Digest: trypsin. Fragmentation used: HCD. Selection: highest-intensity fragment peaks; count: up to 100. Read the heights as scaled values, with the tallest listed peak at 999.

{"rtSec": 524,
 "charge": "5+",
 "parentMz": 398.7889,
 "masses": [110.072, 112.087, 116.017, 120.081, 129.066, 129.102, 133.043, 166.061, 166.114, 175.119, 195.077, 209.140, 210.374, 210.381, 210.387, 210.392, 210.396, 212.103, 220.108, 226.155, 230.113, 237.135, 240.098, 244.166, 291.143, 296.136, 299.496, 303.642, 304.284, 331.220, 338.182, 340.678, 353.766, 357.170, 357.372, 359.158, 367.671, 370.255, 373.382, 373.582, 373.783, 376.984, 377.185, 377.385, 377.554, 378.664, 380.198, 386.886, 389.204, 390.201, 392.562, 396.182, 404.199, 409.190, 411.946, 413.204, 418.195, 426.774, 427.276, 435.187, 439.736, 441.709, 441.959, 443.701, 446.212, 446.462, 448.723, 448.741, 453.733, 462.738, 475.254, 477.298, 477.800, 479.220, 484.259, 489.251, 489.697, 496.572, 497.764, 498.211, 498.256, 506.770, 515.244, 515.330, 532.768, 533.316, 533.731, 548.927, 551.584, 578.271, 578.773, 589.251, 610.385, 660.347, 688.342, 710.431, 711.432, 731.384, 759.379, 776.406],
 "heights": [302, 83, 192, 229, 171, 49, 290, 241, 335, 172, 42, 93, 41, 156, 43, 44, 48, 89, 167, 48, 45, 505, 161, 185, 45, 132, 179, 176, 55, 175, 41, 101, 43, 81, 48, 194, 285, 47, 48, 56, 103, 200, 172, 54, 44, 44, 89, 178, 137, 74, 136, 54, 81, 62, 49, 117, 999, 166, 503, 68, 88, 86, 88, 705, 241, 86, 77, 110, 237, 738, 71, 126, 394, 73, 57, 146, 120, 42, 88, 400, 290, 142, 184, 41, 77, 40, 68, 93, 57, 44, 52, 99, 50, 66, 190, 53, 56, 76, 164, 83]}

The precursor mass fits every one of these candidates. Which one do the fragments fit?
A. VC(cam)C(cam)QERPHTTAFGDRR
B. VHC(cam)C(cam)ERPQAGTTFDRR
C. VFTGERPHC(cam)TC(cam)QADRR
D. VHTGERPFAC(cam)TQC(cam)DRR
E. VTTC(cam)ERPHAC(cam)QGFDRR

D. b and y ions with a match: 3 for A, 4 for B, 5 for C, 16 for D and 3 for E.

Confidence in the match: 0.99
Annotated peaks:
| m/z | ion |
|---|---|
| 418.20 | y6(2+) |
| 462.74 | b8(2+) |
| 237.14 | b2 |
| 498.21 | y7(2+) |
| 166.11 | y2(2+) |
| 110.07 | imm H |
| 133.04 | imm C(cam) |
| 498.26 | b9(2+) |
| 367.67 | y5(2+) |
| 453.73 | b8-H2O(2+) |
| 120.08 | imm F |
| 359.16 | y5-NH3(2+) |
| 303.64 | y4(2+) |
| 331.22 | y2 |
| 175.12 | y1 |
| 489.25 | b9-H2O(2+) |
| 389.20 | b7(2+) |
| 296.14 | int. HTG |
| 489.70 | y7-NH3(2+) |
| 340.68 | b6(2+) |
| 589.25 | y4-NH3 |
| 209.14 | a2 |
| 212.10 | int. TQ-H2O |
| 380.20 | b7-H2O(2+) |
| 112.09 | imm R-NH3 |
| 533.73 | y8(2+) |
| 409.19 | y6-H2O(2+) |
| 551.58 | y13(3+) |
| 578.77 | b10(2+) iso1 |
| 230.11 | int. TQ |
| 578.27 | b10(2+) |
| 338.18 | b3 |